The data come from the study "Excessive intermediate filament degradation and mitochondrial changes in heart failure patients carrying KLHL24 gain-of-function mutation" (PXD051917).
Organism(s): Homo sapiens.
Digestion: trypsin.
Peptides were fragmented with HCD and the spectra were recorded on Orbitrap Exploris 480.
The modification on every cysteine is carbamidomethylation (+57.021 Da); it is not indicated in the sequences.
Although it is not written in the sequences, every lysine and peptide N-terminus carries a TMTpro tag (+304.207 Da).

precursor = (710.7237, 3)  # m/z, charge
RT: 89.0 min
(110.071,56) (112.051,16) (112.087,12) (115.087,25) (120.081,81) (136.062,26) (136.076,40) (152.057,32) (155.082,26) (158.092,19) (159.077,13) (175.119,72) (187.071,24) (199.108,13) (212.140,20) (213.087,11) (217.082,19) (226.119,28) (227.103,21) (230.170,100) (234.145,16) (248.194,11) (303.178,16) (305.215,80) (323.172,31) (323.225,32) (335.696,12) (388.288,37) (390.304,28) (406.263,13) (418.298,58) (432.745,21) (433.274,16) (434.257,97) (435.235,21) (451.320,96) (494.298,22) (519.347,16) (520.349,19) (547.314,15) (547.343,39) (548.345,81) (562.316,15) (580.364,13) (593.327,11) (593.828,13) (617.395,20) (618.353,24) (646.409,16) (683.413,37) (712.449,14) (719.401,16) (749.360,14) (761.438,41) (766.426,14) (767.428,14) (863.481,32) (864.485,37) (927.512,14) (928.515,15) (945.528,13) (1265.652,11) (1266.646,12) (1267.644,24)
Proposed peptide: ILDDPSPPQPGEEK
Match confidence: 0.99
Mods: only the fixed ones
Matched intensity: 24%
Cleavages seen: 8 of 13
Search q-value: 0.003
Protein's organism: Homo sapiens
Precursor neutral mass: 2129.149 Da
Residues the ladder does not order: L2-D3, P5-S6, P7-Q9, G11-E12
Ion assignments: y(1) 451.320, y(2) 580.364, y(4) 766.426, y(5) 863.481, y(8) 2+ 593.327, b(1) 418.298, b(3) 646.409, b(4) 761.438, b(6) 945.528, b(6)-H2O 927.512, a(1) 390.304, cleaved tag 305.215, y(8) 2+ iso1 593.828, b(6)-H2O iso1 928.515